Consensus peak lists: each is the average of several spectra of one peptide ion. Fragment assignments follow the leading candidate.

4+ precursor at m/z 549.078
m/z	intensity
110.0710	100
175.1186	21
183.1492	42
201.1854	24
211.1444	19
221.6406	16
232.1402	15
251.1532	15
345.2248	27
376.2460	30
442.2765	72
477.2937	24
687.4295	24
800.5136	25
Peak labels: [(175.1186, "y1 +R"), (232.1402, "y2 +G"), (345.2248, "y3 +L"), (442.2765, "y4 +P"), (221.6406, "y4^2+"), (376.2460, "b1 +[+304.2054]-A"), (477.2937, "b2 +T"), (687.4295, "b4 +PL"), (800.5136, "b5 +I"), (183.1492, "internal PL-CO"), (211.1444, "internal PL"), (251.1532, "internal HL"), (110.0710, "H immonium")]
ID: [+304.2054]-ATPLIVHLVDTSSLPLGR
Posterior probability: 0.90
Runners-up: none close
Modifications: an iTRAQ 8-plex tag on the N-terminus
Chemical formula: C92[13C]7H169N26[15N]O28
Monoisotopic mass: 2192.2836 Da
Protein: Thiocyanate methyltransferase 1 (HOL1, Q0WP12)
Protein's organism: Arabidopsis thaliana

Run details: Origin (species): Arabidopsis thaliana. Ions fragmented via HCD.